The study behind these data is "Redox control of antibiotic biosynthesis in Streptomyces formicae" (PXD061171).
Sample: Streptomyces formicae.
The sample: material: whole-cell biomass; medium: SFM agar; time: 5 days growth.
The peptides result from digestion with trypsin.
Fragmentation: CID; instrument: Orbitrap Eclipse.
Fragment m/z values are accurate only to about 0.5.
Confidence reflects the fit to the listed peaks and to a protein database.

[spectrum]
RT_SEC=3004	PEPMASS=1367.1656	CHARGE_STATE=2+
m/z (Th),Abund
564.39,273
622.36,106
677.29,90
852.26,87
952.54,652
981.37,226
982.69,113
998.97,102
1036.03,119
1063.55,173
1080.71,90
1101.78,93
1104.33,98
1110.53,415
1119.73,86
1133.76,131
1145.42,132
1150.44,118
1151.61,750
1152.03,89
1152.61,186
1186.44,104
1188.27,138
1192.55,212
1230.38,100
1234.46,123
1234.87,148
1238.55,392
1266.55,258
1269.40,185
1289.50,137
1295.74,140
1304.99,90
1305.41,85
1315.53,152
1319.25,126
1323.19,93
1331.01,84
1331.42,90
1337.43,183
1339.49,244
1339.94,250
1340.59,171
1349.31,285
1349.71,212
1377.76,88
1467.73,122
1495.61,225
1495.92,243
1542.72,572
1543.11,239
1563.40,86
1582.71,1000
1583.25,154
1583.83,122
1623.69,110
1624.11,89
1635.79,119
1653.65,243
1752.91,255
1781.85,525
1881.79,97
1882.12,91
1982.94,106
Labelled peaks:
- y2 +LK(+304.21), 564.39
- y6, 952.54
- y7 +Q, 1080.71
- y8 +A, 1151.61
- y9 +D, 1266.55
- y11 +TQ, 1495.92
- y12 +Q, 1623.69
- y13 +E, 1752.91
- y14 +E, 1881.79
- y15 +T, 1982.94
- b3 +(+304.21)-STE, 622.36
- b5 +ET, 852.26
- b6 +E, 981.37
- b7 +E, 1110.53
- b8 +Q, 1238.55
- b9 +T, 1339.49
- b10 +Q, 1467.73
- b11 +D, 1582.71
- b12 +A, 1653.65
- b13 +Q, 1781.85
- y7-17, 1063.55
- y10-17, 1377.76
- b12-18, 1635.79
Ranking: {"(+304.21)-STEETEEQTQDAQGSEDLK(+304.21)": "99%"}
Mass error: +1.6 ppm | Share of listed intensity explained: 52% | Bond coverage: 12 of 18 | From protein: Prokaryotic ubiquitin-like protein Pup (pup, A0A291Q4N8) | Protein positions: 16-34 | Taxon: Streptomyces formicae | Neutral mass: 2732.317 Da